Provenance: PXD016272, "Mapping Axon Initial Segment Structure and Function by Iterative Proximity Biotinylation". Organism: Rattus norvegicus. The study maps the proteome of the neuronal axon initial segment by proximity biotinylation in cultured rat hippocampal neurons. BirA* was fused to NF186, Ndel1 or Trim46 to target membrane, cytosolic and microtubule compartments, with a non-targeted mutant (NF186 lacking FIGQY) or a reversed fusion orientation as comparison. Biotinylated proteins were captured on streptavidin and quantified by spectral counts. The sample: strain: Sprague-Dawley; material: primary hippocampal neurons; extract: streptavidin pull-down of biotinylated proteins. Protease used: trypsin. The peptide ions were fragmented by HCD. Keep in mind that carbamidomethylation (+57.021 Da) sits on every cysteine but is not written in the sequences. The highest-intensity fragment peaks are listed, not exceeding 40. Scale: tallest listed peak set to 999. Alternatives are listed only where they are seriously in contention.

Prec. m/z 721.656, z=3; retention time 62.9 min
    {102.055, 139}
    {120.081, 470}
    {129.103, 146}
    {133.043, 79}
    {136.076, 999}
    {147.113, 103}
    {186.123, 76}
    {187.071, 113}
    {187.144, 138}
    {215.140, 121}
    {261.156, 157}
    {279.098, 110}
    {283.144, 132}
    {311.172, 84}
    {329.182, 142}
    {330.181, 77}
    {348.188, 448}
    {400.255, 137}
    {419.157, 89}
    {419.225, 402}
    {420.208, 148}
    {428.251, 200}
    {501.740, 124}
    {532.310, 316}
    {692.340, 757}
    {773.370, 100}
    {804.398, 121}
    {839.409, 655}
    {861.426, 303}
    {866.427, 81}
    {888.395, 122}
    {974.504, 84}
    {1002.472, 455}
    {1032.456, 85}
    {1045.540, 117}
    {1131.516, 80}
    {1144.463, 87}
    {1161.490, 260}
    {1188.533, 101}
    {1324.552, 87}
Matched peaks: {"136.076": "Y immonium", "692.340": "y6", "839.409": "y7", "120.081": "F immonium", "1002.472": "y8", "348.188": "y3", "419.225": "y4", "532.310": "y5", "1161.490": "b11", "428.251": "b4", "261.156": "y2", "420.208": "y7^2", "129.103": "y1-H2O", "329.182": "b3", "102.055": "E immonium", "187.144": "a2", "400.255": "a4", "501.740": "y8^2", "888.395": "b8", "215.140": "b2", "187.071": "internal GE", "147.113": "y1", "1188.533": "y10", "773.370": "b7", "1144.463": "b11-NH3", "1324.552": "b12", "1032.456": "b10", "311.172": "b3-H2O", "1131.516": "y9", "133.043": "C(cam) immonium", "330.181": "y3-H2O"}
First choice: ITNVSEEDSGEYFCLASNK
Probability correct: 0.99
Lower-ranked matches: none close
Modified residues: only the fixed ones; Molecular formula: C91H139N23O36S; Matched intensity: 87%; Backbone bonds with an ion: 15 of 18; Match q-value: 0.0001; Protein's organism: Rattus norvegicus; Stretches of unproven order: I1-T2, S5-E7